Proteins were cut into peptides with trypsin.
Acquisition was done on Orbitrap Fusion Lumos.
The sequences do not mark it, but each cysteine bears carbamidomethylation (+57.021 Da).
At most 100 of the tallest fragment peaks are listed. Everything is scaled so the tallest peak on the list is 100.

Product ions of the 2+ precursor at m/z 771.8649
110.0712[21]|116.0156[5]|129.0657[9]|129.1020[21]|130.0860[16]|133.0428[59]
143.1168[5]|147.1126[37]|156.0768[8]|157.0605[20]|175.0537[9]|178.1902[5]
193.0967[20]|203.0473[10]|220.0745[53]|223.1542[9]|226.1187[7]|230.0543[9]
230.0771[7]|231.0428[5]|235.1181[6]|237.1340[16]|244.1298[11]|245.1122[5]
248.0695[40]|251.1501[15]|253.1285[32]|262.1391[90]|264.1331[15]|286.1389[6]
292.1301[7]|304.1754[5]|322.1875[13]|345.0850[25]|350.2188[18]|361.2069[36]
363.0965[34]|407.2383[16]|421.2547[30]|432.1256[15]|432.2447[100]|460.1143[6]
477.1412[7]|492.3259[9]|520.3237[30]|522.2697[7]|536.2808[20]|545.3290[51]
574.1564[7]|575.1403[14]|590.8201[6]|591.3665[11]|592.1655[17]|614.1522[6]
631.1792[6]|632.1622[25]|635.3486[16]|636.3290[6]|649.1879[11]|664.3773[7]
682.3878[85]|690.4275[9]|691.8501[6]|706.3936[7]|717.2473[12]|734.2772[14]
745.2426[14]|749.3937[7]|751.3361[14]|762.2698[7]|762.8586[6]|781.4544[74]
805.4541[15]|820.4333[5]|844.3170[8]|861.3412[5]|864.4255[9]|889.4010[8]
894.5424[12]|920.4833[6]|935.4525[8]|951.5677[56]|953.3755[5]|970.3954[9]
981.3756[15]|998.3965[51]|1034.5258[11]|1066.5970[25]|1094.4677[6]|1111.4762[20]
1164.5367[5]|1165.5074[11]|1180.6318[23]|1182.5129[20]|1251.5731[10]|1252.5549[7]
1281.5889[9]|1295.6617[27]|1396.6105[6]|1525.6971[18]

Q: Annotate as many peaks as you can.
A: y_1 +K at 147.1126, y_2 +D at 262.1391, y_3 +V at 361.2069, y_4 +A at 432.2447, y_5 +I at 545.3290, y_6 +H at 682.3878, y_7 +V at 781.4544, y_8 +I at 894.5424, y_9 +G at 951.5677, y_10 +D at 1066.5970, y_11 +N at 1180.6318, y_11 2+ at 590.8201, y_12 +D at 1295.6617, y_13 2+ +S at 691.8501, b_2 +CS at 248.0695, b_3 +D at 363.0965, b_4 +N at 477.1412, b_5 +D at 592.1655, b_6 +G at 649.1879, b_7 +I at 762.2698, b_8 +V at 861.3412, b_9 +H at 998.3965, b_10 +I at 1111.4762, b_11 +A at 1182.5129, b_12 +V at 1281.5889, b_13 +D at 1396.6105, y_1-H2O at 129.1020, y_1-NH3 at 130.0860, y_2-H2O at 244.1298, y_2-NH3 at 245.1122, y_6-H2O at 664.3773, b_3-H2O at 345.0850, b_4-NH3 at 460.1143, b_5-H2O at 574.1564, b_5-NH3 at 575.1403, b_6-H2O at 631.1792, b_6-NH3 at 632.1622, b_7-NH3 at 745.2426, b_8-NH3 at 844.3170, b_9-NH3 at 981.3756, b_10-NH3 at 1094.4677, b_11-NH3 at 1165.5074, a_1 at 133.0428, a_2 at 220.0745, a_7 at 734.2772, precursor-H2O 2+ at 762.8586, internal HI-CO at 223.1542, internal DN at 230.0771, internal VH at 237.1340, internal HI at 251.1501, internal DGI at 286.1389, internal HIA at 322.1875, internal IVH at 350.2188, internal GIVH at 407.2383, internal VHIA at 421.2547, immonium H at 110.0712

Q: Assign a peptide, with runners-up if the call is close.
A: CSDNDGIVHIAVDK
Conf.: confident

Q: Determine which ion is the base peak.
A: m/z 432.2447 is identified as y_4, representing the last 4 residues (AVDK), charge 1+.